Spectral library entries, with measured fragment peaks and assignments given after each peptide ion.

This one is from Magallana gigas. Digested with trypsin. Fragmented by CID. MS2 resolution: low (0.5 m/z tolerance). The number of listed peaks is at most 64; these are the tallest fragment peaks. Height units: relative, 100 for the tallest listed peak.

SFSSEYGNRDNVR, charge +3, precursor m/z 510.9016
207.1 [9.2] (a2)
235.1 [9.2] (b2)
304.3 [1.4]
353.2 [4.7]
354.2 [1.3]
415.8 [2.0]
421.1 [2.6]
424.2 [3.0]
427.0 [9.1]
440.3 [1.0]
458.0 [1.1]
459.5 [1.5]
461.9 [4.6]
465.4 [1.4]
475.8 [1.5]
481.3 [1.6]
484.0 [1.1]
485.7 [2.1]
488.2 [14.9] (y8-18^2)
493.0 [5.0]
497.4 [7.3] (y8^2)
499.1 [14.4]
501.1 [4.4]
502.1 [2.9]
503.3 [2.4]
504.2 [1.2]
522.6 [1.5]
527.2 [26.5]
540.4 [1.3]
545.0 [27.3]
561.9 [2.9] (y9^2)
572.7 [3.6]
577.0 [4.7]
579.5 [1.1]
580.3 [1.6]
595.0 [1.3]
605.5 [12.6] (y10^2)
630.9 [1.8]
640.0 [22.5] (y11-18^2)
649.0 [100.0] (y11^2)
650.3 [1.1]
651.4 [1.1]
682.4 [1.1]
688.5 [2.6]
697.5 [1.9]
700.3 [2.1]
721.4 [1.2]
Certainty: 0.99

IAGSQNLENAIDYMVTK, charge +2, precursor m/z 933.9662
347.3 [12.8] (y3)
478.3 [23.1] (y4)
554.4 [13.3] (b6-17)
571.3 [8.1] (b6)
641.4 [38.2] (y5)
649.4 [11.2]
666.5 [10.5] (b7-18)
667.4 [13.2] (b7-17)
684.4 [12.3] (b7)
756.4 [72.6] (y6)
757.5 [7.2] (y6+i)
760.9 [11.7]
762.6 [7.1]
778.3 [6.5]
795.5 [8.0] (b8-18)
796.5 [9.4]
813.4 [20.3] (b8 or y14^2)
833.2 [18.0]
842.1 [22.5] (y15^2)
861.1 [7.6]
868.7 [8.6]
869.5 [36.8] (y7)
877.6 [13.1] (y16^2)
893.3 [6.4]
901.7 [5.9]
907.6 [7.6]
909.7 [5.8]
910.5 [10.9] (b9-17)
916.0 [29.0]
916.8 [27.2]
924.5 [7.4]
925.2 [9.3] (parent-18^2)
964.3 [6.5]
980.6 [6.3] (b10-18)
981.5 [13.6] (b10-17)
998.4 [13.0] (b10)
1037.3 [5.4]
1054.5 [70.5] (y9)
1055.6 [10.0] (y9+i)
1076.3 [8.6]
1077.3 [5.2]
1093.8 [12.4]
1094.6 [15.1] (b11-17)
1111.5 [24.2] (b11)
1165.5 [12.8] (y10-18)
1166.7 [6.5] (y10-18+i)
1182.9 [6.0]
1183.6 [100.0] (y10)
1184.6 [13.3] (y10+i)
1209.6 [6.1] (b12-17)
1226.6 [26.8] (b12)
1227.5 [6.4] (b12+i)
1296.6 [29.3] (y11)
1371.5 [7.3] (b13-18)
1372.5 [9.7] (b13-17)
1389.6 [17.6] (b13)
1410.7 [42.2] (y12)
1411.7 [6.8] (y12+i)
1503.5 [7.9] (b14-17)
1520.6 [14.6] (b14)
1521.6 [5.7] (b14+i)
1538.6 [5.4] (y13)
1602.6 [9.2]
1619.5 [15.7]
Certainty: 0.99